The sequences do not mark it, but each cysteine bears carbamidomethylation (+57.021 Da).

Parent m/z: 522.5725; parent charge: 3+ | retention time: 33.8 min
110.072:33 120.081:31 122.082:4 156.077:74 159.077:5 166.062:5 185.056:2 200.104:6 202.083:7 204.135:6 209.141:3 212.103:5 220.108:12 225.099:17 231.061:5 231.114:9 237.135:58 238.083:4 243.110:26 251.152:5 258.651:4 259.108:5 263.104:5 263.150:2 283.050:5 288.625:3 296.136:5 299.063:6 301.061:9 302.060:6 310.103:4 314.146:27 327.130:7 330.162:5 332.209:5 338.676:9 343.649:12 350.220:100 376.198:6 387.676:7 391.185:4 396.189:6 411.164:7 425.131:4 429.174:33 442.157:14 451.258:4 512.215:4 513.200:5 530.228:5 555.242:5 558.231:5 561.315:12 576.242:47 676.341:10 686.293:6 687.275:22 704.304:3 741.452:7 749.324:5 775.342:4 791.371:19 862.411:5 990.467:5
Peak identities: y1+ at 156.077 | y2+ at 243.110 | y3+ at 314.146 | y4+ at 429.174 | y5+ at 576.242 | y5++ at 288.625 | y6+ at 704.304 | y7+ at 775.342 | b2+ at 237.135 | b3+ at 350.220 | b5+ at 561.315 | b6+ at 676.341 | b6++ at 338.676 | b7+ at 791.371 | b7++ at 396.189 | b8+ at 862.411 | b9+ at 990.467 | y2-H2O+ at 225.099 | y3-H2O+ at 296.136 | y4-H2O+ at 411.164 | y5-H2O+ at 558.231 | y6-H2O+ at 686.293 | y6-NH3+ at 687.275 | y6-H2O++ at 343.649 | b3-H2O+ at 332.209 | b6-NH3++ at 330.162 | b7-NH3++ at 387.676 | a2+ at 209.141 | internal-AS at 159.077 | internal-AQ at 200.104 | internal-PN at 212.103 | internal-DD at 231.061 | internal-HI at 251.152 | internal-FD at 263.104 | internal-PND at 327.130 | internal-PNDD at 442.157 | imm. H at 110.072 | imm. F at 120.081
Possible peptides:
- VHIPNDDAQFDASH, very strong
Explained intensity: 82%
Bonds covered: 11 of 13
Measured neutral mass: 1564.696 Da

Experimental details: Species of origin: Homo sapiens. How were the ions fragmented? By HCD.